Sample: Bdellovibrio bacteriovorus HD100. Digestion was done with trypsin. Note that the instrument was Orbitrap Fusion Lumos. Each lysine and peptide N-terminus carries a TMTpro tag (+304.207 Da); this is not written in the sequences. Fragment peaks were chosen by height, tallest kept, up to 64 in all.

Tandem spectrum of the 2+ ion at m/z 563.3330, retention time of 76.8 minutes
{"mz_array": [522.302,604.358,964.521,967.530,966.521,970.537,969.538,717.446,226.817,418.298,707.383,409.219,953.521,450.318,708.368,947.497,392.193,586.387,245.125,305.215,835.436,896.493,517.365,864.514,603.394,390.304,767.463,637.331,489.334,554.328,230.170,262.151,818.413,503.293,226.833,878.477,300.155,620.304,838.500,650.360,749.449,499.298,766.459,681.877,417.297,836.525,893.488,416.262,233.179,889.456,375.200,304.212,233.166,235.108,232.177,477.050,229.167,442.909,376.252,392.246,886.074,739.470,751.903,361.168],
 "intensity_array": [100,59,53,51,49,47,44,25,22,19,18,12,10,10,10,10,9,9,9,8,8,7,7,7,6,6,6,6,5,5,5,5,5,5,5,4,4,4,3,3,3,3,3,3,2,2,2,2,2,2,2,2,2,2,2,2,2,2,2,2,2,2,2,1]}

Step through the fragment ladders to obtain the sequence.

The precursor is at m/z 563.3330, its charge is 2+, and its neutral mass is 1124.651 Da.

y ions in order from the C-terminus, measured from water plus a proton (19.018):
y2 262.151: +243.133 = a gap that fits R + S (order open)
y3 409.219: +147.068 = F
y4 522.302: +113.083 = L/I
y5 637.331: +115.029 = D
y6 708.368: +71.037 = A
Remainder from the last y ion to MH+: 417.29 = L/I with the terminal +304.21

b ions, from the N-terminus, starting at a proton (1.007):
b1 418.298: +417.291 = L/I with the terminal +304.21
b2 489.334: +71.036 = A
b3 604.358: +115.024 = D
b4 717.446: +113.088 = L/I
b5 864.514: +147.068 = F
The gap from the last b ion to the whole peptide (MH+, less water) is 243.13, which corresponds to a gap that fits R + S (order open)

Result: LADLF{243.133}, incomplete where a mass is shown. I and L are not distinguished.

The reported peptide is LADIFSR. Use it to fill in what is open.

243.133 = SR (calculated 243.133)
Total: 1124.651 Da calculated, 1124.651 Da from the precursor.

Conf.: 98%
Ions assigned:
262.151 → y2+
409.219 → y3+
522.302 → y4+
637.331 → y5+
708.368 → y6+
418.298 → b1+
489.334 → b2+
604.358 → b3+
717.446 → b4+
864.514 → b5+
245.125 → y2-NH3+
392.193 → y3-NH3+
620.304 → y5-NH3+
390.304 → a1+
836.525 → a5+
554.328 → p-H2O++
300.155 → internal-ADI
305.215 → intact tag